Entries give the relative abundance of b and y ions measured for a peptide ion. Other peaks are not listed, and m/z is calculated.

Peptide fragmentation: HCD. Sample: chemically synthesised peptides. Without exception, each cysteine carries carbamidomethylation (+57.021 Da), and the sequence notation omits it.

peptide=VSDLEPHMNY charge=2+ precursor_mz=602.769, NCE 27
182.081:6 <y1>
187.108:35 <b2>
296.124:3 <y2>
302.135:34 <b3>
415.219:6 <b4>
427.165:4 <y3>
452.205:3 <y7 2+>
509.719:1 <y8 2+>
512.232:2 <b9 2+>
544.261:6 <b5>
553.235:3 <y9 2+>
564.224:15 <y4>
661.276:100 <y5>
778.373:2 <b7>
790.319:22 <y6>
903.403:18 <y7>
909.413:2 <b8>
1018.430:45 <y8>
1023.456:3 <b9>
1105.462:53 <y9>

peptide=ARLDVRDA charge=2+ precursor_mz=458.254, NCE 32
205.082:6 <y2>
228.146:6 <b2>
341.230:2 <b3>
356.217:10 <b6 2+>
361.183:2 <y3>
413.730:21 <b7 2+>
422.735:100 <y7 2+>
456.257:98 <b4>
460.251:91 <y4>
555.325:11 <b5>
575.278:12 <y5>
688.362:21 <y6>

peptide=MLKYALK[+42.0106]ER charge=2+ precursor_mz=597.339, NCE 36
175.119:15 <y1>
245.132:4 <b2>
304.162:3 <y2>
373.227:2 <b3>
474.267:8 <y3>
475.277:10 <y7 2+>
531.819:1 <y8 2+>
536.290:7 <b4>
587.351:16 <y4>
658.388:56 <y5>
821.452:100 <y6>
949.547:36 <y7>
1062.631:7 <y8>

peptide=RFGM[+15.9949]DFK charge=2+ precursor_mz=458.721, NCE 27
147.113:24 <y1>
254.620:3 <b4 2+>
294.181:100 <y2>
304.177:1 <b2>
312.134:3 <b5 2+>
361.198:1 <b3>
409.208:1 <y3>
508.234:4 <b4>
623.261:85 <b5>
760.333:1 <y6>
770.329:12 <b6>

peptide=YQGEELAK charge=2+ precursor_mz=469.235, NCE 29
147.113:7 <y1>
218.150:15 <y2>
292.129:19 <b2>
331.234:9 <y3>
349.151:1 <b3>
387.703:3 <y7 2+>
460.277:8 <y4>
589.319:3 <y5>
646.341:100 <y6>
774.399:16 <y7>

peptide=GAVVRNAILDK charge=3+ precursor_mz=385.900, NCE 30
129.066:36 <b2>
147.113:57 <y1>
228.134:12 <b3>
262.140:70 <y2>
327.203:5 <b4>
375.224:47 <y3>
415.248:13 <y7 2+>
464.782:100 <y8 2+>
488.308:13 <y4>
514.317:87 <y9 2+>
549.835:5 <y10 2+>
559.345:6 <y5>
673.388:5 <y6>
894.552:5 <b9>

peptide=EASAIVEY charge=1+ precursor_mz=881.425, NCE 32
182.081:4 <y1>
201.087:12 <b2>
288.119:27 <b3>
311.124:6 <y2>
359.156:100 <b4>
410.192:5 <y3>
472.240:51 <b5>
571.309:10 <b6>
700.351:1 <b7>

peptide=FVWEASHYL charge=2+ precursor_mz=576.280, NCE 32
132.102:8 <y1>
247.144:38 <b2>
295.165:8 <y2>
432.224:45 <y3>
433.223:11 <b3>
453.211:6 <y7 2+>
519.256:24 <y4>
590.293:44 <y5>
719.336:41 <y6>
720.335:16 <b6>
905.415:100 <y7>
1004.484:11 <y8>

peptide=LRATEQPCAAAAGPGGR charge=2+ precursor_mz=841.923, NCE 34
175.119:19 <y1>
270.192:11 <b2>
386.215:9 <y4>
443.236:16 <y5>
514.273:11 <y6>
571.320:36 <b5>
585.290:19 <b11 2+>
656.347:15 <y8>
699.378:22 <b6>
727.385:7 <y9>
984.468:100 <y11>
1098.536:12 <b10>
1112.527:42 <y12>
1169.573:11 <b11>
1240.610:23 <b12>
1241.569:19 <y13>
1297.632:31 <b13>
1342.617:18 <y14>
1413.654:34 <y15>
1508.727:12 <b16>

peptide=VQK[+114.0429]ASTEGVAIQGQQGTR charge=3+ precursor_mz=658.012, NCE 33
175.119:5 <y1>
228.134:14 <b2>
276.167:3 <y2>
333.188:13 <y3>
387.696:4 <y7 2+>
458.230:6 <b8 2+>
461.247:11 <y4>
470.272:6 <b3>
507.764:6 <b9 2+>
529.291:3 <y10 2+>
541.309:6 <b4>
543.283:3 <b10 2+>
589.305:9 <y5>
628.341:3 <b5>
646.327:100 <y6>
729.389:2 <b6>
774.385:96 <y7>
858.432:12 <b7>
887.469:43 <y8>
915.453:20 <b8>
958.506:38 <y9>
1014.521:9 <b9>
1057.575:3 <y10>
1085.559:17 <b10>
1114.596:4 <y11>
1198.643:3 <b11>

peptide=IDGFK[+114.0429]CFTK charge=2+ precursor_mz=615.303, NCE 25
147.113:20 <y1>
229.118:44 <b2>
248.160:22 <y2>
286.140:22 <b3>
472.737:17 <y6 2+>
501.247:100 <y7 2+>
555.260:35 <y4>
558.761:74 <y8 2+>
675.346:14 <b5>
797.397:61 <y5>
944.466:12 <y6>
1001.487:96 <y7>
1083.493:11 <b8>
1116.514:71 <y8>